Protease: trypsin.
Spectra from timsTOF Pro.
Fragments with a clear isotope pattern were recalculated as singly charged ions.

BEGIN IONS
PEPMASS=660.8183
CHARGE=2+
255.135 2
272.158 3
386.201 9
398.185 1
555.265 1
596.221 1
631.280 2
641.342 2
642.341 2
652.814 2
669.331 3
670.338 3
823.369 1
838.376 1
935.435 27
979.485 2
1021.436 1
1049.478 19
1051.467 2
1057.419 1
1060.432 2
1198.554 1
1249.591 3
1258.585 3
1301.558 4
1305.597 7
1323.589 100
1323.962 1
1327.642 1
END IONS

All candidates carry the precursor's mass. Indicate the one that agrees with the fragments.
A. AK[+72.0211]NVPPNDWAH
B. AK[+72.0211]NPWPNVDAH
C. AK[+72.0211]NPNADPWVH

Which one? B, AK[+72.0211]NPWPNVDAH. Matches among the b and y ions: 5 for A, 8 for B and 6 for C.

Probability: 90%
Fragment matches: {"838.376": "y7", "935.435": "y8 +P", "1049.478": "y9 +N", "1249.591": "y10 +K[+72.0211]", "272.158": "b2 +AK[+72.0211]", "386.201": "b3 +N", "669.331": "b5 +PW", "979.485": "b8 +PNV", "255.135": "b2-NH3"}